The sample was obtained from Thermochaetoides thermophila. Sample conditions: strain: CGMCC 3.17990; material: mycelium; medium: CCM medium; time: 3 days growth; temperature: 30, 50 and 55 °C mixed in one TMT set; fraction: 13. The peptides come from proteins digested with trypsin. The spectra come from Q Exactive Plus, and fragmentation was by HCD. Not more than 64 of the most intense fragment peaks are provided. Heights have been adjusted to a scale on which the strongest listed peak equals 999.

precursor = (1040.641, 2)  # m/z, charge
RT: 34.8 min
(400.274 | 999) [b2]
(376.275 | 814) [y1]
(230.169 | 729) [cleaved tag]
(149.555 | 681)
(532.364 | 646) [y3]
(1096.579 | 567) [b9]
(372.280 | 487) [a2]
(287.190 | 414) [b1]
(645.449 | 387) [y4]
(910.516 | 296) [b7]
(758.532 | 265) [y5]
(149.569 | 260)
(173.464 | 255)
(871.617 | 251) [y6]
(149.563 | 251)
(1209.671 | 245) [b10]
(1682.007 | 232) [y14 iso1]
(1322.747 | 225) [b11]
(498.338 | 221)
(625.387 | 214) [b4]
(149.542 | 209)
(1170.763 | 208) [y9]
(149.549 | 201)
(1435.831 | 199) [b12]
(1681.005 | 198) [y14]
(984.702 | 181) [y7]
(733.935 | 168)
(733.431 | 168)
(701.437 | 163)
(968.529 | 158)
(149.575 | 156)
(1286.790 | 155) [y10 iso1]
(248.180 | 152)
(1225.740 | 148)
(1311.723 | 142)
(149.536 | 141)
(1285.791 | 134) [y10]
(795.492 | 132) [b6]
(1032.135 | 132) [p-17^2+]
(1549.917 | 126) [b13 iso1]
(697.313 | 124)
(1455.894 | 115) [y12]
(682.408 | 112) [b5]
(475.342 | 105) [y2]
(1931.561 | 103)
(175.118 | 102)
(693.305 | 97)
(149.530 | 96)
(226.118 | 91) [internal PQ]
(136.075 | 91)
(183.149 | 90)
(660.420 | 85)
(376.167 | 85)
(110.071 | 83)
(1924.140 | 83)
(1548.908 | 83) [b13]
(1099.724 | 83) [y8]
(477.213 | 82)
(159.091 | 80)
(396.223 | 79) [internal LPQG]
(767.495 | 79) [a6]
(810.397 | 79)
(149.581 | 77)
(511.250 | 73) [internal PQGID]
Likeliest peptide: (+229.16)-GLPQGIDADILLLGVK(+229.16)
Confidence in the match: firm, 99%
Also possible: none found
Elemental formula: C90[13C]8H168N20[15N]2O26 | Calculated mass: 2079.2709 Da | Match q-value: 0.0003 | Taxon: Chaetomium thermophilum | Precursor neutral mass: 2079.267 Da | Order not fixed by the main ion series: P3-Q4